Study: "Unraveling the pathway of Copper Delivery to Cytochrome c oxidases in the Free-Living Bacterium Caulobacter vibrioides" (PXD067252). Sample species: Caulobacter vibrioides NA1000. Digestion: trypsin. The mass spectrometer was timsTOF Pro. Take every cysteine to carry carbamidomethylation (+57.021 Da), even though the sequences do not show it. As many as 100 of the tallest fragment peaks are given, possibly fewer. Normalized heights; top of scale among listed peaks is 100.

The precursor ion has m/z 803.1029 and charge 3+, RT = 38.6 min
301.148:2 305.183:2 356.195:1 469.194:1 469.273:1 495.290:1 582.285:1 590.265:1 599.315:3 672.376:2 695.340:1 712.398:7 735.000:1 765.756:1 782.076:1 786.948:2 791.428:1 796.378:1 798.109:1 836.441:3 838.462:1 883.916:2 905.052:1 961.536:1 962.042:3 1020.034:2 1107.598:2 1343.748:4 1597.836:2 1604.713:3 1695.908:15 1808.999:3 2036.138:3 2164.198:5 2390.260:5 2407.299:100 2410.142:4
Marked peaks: 305.183 [y3] | 836.441 [y8] | 1695.908 [y16] | 1808.999 [y17] | 961.536 [y18++] | 2036.138 [y19] | 2164.198 [y21] | 301.148 [b3] | 599.315 [b6] | 712.398 [b7] | 1107.598 [b11] | 1343.748 [b13] | 672.376 [b13++] | 582.285 [b6-NH3] | 791.428 [b8-H2O] | 2407.299 [prec] | 356.195 [internal-GANL] | 495.290 [internal-PLQGV] | 962.042 [y18++ isotope]
Ranked matches:
1. DKGANLIPLQGVHVEPIGTYSAK, probability 90%
Elemental formula: C108H175N29O33; Monoisotopic mass: 2406.2907 Da; Cleavages seen: 10 of 22; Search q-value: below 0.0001; Protein match: Lipoprotein (CCNA_02747, A0A0H3CD03); Species: Caulobacter vibrioides; Measured neutral mass: 2406.287 Da